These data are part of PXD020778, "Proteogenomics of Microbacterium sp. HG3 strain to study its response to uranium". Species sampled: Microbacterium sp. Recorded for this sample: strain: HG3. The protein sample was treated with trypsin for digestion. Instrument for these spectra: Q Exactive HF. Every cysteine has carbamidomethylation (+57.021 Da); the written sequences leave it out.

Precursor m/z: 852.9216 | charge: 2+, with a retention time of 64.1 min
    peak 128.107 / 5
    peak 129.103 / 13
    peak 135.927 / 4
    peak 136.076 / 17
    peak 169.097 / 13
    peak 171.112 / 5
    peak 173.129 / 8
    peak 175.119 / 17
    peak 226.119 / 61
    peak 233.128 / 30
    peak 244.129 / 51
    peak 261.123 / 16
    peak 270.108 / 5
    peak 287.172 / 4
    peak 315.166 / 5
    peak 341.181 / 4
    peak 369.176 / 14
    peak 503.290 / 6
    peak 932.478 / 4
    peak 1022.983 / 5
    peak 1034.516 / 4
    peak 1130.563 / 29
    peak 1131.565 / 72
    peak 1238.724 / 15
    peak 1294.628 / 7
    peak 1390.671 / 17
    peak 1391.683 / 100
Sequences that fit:
1. GSVAPYPTNWELSAGR	90%
PTMs: none | Elemental formula: C76H113N21O24 | Monoisotopic mass: 1703.8267 Da | Precursor error: +1.1 ppm | Intensity explained: 39% | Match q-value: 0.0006 | Observed mass: 1703.829 Da
Annotation: 175.119 is y1+ | 503.290 is y5+ | 1130.563 is y10+ | 1390.671 is y12+ | 244.129 is b3+ | 315.166 is b4+ | 226.119 is b3-H2O+ | 287.172 is a4+ | 136.076 is immonium Y